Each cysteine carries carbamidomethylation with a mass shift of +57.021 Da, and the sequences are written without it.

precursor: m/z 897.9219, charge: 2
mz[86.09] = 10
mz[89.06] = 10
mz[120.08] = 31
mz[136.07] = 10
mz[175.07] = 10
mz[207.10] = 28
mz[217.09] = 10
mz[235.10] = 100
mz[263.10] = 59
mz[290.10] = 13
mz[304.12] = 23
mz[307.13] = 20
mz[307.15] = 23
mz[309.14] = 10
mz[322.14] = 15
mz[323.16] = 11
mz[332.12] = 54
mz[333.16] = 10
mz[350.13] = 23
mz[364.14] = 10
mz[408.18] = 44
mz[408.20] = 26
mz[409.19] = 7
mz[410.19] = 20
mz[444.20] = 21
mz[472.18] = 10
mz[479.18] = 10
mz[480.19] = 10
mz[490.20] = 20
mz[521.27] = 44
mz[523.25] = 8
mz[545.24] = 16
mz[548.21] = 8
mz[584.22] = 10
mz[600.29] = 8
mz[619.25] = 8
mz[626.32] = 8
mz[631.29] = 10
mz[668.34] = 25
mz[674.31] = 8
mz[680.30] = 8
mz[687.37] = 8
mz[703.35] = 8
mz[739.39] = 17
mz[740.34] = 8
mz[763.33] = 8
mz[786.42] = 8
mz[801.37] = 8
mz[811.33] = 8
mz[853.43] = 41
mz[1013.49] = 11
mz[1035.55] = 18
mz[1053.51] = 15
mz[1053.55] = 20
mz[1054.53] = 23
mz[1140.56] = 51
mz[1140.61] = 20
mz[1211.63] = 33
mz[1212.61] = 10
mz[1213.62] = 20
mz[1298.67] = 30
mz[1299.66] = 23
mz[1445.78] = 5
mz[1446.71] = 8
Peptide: DFSFSASSLNAFLTCK (0.99)
Mods: only the fixed ones; Molecular formula: C80H119N19O26S; Calculated monoisotopic mass: 1793.8294 Da; Explained intensity: 39%; Neutral mass: 1793.829 Da
Annotation: 307.15 (y(2)+) | 408.20 (y(3)+) | 521.27 (y(4)+) | 668.34 (y(5)+) | 739.39 (y(6)+) | 853.43 (y(7)+) | 1053.55 (y(9)+) | 1140.56 (y(10)+) | 350.13 (b(3)+) | 1035.55 (y(9)-H2O+) | 332.12 (b(3)-H2O+) | 811.33 (b(8)-H2O+) | 235.10 (a(2)+) | 322.14 (a(3)+) | 333.16 (int NAF)

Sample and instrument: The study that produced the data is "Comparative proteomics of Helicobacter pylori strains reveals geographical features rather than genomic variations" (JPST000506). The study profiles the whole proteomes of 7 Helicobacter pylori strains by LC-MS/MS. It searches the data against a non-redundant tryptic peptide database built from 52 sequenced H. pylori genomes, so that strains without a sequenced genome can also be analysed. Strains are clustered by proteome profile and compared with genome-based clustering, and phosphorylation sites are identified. Sample conditions: organism: Helicobacter pylori. The enzyme used for digestion was trypsin.